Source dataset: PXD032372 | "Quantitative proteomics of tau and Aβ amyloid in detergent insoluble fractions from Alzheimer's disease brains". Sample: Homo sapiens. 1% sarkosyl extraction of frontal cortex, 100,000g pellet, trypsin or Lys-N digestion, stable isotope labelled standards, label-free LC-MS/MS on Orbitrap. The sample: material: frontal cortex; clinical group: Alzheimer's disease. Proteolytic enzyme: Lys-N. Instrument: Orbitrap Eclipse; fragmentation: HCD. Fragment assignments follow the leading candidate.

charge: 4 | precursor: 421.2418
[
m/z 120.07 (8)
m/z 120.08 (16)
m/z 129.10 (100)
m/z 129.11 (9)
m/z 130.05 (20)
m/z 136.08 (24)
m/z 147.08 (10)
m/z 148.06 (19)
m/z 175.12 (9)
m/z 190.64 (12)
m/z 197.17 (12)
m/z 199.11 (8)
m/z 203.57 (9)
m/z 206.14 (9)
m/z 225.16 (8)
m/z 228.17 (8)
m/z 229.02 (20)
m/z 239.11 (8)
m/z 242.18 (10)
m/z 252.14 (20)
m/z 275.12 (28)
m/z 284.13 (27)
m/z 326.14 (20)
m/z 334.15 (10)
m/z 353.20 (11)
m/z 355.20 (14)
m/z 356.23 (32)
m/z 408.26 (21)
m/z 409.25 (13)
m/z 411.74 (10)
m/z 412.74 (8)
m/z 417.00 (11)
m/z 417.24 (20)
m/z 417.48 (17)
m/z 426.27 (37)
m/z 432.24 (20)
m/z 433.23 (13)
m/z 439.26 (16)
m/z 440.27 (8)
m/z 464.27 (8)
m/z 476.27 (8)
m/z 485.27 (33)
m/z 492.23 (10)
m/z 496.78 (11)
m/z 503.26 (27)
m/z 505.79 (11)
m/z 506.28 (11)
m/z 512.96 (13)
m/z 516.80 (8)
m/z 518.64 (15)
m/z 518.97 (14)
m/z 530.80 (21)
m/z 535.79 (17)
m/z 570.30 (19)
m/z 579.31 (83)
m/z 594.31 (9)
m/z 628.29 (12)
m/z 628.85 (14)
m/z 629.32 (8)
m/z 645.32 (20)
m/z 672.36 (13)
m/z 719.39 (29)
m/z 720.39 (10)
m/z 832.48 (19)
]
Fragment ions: [(148.06, "y1 +E"), (492.23, "y4 +KSE"), (719.39, "y6 +KV"), (832.48, "y7 +I"), (485.27, "y8^2+ +H"), (535.79, "y9^2+ +T"), (579.31, "y10^2+ +S"), (628.85, "y11^2+ +V"), (672.36, "y12^2+ +S"), (242.18, "b2 +KI"), (426.27, "b4 +PS"), (440.27, "b12^3+"), (130.05, "y1-H2O"), (476.27, "y8-H2O^2+"), (570.30, "y10-H2O^2+"), (225.16, "b2-NH3"), (408.26, "b4-H2O"), (409.25, "b4-NH3"), (326.14, "STH internal")]
Sequence: KIPSVSTHIKVKSEE
How sure: 99%
Molecular formula: C74H128N20O24
Explained intensity: 36%
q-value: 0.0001
Species: Homo sapiens